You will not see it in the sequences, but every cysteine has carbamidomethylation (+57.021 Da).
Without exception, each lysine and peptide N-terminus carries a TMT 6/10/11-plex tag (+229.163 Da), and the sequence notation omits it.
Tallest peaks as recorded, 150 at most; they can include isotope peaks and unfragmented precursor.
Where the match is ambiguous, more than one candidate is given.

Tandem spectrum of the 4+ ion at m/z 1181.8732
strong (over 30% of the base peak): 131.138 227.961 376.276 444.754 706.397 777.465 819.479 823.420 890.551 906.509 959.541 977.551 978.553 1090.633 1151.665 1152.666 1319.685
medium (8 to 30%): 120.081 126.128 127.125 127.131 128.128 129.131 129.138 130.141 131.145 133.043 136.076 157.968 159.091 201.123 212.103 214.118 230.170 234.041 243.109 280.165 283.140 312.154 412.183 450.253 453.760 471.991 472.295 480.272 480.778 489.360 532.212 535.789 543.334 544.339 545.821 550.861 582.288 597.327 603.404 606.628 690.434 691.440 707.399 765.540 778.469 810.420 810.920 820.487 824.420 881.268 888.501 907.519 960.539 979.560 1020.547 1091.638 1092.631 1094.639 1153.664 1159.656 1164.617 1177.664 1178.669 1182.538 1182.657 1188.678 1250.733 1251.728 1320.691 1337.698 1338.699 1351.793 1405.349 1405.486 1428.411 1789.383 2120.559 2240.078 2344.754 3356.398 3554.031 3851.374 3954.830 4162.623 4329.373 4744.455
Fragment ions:
376.276  y1+
489.360  y2+
603.404  y3+
690.434  y4+
777.465  y5+
890.551  y6+
1094.639  y8+
1151.665  y9+
1250.733  y10+
472.295  b2+
543.334  b3+
706.397  b4+
819.479  b5+
906.509  b6+
977.551  b7+
1090.633  b8+
1177.664  b9+
1337.698  b10+
888.501  b6-H2O+
959.541  b7-H2O+
1159.656  b9-H2O+
1319.685  b10-H2O+
201.123  int. LS
212.103  int. PN
214.118  int. VN
243.109  int. NQ
283.140  int. PNA
412.183  int. PNAE
582.288  int. PNAEVA
120.081  Imm-F
133.043  Imm-C(cam)
136.076  Imm-Y
230.170  whole tag
126.128  reporter
127.125  reporter
127.131  reporter
128.128  reporter
129.131  reporter
129.138  reporter
130.141  reporter
131.138  reporter
131.145  reporter
544.339  b3+ isotope
691.440  y4+ isotope
707.399  b4+ isotope
778.469  y5+ isotope
820.487  b5+ isotope
907.519  b6+ isotope
960.539  b7-H2O+ isotope
978.553  b7+ isotope
979.560  b7+ 2nd isotope
1091.638  b8+ isotope
1152.666  y9+ isotope
1153.664  y9+ 2nd isotope
1178.669  b9+ isotope
1251.728  y10+ isotope
1320.691  b10-H2O+ isotope
1338.699  b10+ isotope
Putative peptide: IEAYLSAISCPNAEVANQISEIVNSETVNQVGGFISSNLK
Probability: 0.90
Modified residues: only the fixed ones
Precursor mass error: +4.6 ppm
Matched intensity: 67%
Bonds covered: 18 of 39
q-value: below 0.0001
Observed mass: 4723.464 Da
Order taken from the database: I1-E2, P11-Q30, G33-F34

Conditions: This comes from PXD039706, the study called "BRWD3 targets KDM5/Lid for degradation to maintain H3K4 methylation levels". The sample comes from Drosophila melanogaster. Conditions of this sample: material: embryos; time: 18-24 h after egg laying; extract: anti-HA immunoprecipitation; mixed conditions: BRWD3-HA IP and Oregon-R control IP, 3 replicates each. Digestion enzyme: trypsin. Setup: Orbitrap Fusion, HCD.